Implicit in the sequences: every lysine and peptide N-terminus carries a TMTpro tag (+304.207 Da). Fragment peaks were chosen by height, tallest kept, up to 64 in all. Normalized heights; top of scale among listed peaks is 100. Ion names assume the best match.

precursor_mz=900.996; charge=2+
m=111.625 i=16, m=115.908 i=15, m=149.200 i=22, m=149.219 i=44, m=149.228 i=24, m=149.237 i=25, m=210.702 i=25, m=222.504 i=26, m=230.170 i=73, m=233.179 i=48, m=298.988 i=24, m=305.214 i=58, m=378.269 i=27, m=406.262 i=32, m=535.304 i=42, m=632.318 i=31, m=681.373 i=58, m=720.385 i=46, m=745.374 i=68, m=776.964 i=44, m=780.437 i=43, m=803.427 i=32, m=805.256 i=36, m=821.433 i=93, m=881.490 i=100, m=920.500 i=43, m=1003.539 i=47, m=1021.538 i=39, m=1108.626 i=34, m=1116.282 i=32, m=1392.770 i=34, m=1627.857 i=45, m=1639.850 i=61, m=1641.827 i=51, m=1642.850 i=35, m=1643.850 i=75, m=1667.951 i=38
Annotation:
  681.373 y3 +KDD
  780.437 y4 +V
  881.490 y5 +T
  406.262 b1 +T
  535.304 b2 +E
  720.385 b5 +GGA
  821.433 b6 +T
  920.500 b7 +V
  776.964 b10 2+ +TVK
  1667.951 b11 +D
  803.427 b6-H2O
  1003.539 b8-H2O
  378.269 a1
  305.214 cleaved tag
Ranked matches:
1. TEGGATVTVKDD | 99%
Intensity explained: 44%
Backbone bonds with an ion: 9 of 11
Protein: Myosin-4 (Myh4, Q5SX39)
Location: 64-75
Organism: Mus musculus
Precursor neutral mass: 1799.977 Da
Cleavage: one end was not made by the enzyme
Order not shown by the fragments: G3-A5

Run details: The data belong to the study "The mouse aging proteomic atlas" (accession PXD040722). Taxon: Mus musculus. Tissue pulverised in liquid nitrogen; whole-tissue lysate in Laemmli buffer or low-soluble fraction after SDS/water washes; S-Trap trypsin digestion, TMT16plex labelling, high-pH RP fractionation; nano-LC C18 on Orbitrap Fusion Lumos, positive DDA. The protease here was trypsin. The mass spectrometer used for acquisition was Orbitrap Fusion Lumos.